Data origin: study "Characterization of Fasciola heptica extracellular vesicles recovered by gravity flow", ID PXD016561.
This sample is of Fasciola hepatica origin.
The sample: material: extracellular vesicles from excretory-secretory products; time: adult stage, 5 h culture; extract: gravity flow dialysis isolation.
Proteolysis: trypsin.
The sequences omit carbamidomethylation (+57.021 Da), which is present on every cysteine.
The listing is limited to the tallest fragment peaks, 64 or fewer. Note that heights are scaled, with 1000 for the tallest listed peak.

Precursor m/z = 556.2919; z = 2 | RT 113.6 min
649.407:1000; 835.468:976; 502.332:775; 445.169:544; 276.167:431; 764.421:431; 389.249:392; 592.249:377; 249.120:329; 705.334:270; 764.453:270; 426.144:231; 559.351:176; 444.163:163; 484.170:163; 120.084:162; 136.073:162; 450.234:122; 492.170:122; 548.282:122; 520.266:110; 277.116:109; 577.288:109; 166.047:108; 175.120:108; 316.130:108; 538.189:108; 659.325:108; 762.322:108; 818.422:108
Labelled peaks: [(175.12, "y1"), (276.17, "y2"), (389.25, "y3"), (502.33, "y4"), (649.41, "y5"), (764.42, "y6"), (835.47, "y7"), (277.12, "b2"), (445.17, "b4-H2O"), (592.25, "b5-H2O"), (705.33, "b6-H2O"), (818.42, "b7-H2O"), (249.12, "a2")]
First choice: EFADFLLTR
Est. probability: 0.99
Also possible: nothing close
PTMs: none; Chemical formula: C52H78N12O15; Calculated monoisotopic mass: 1110.5710 Da; Share of listed intensity explained: 70%; Bond coverage: 7 of 8; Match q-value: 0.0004; Residues whose order the peaks leave open: E1-F2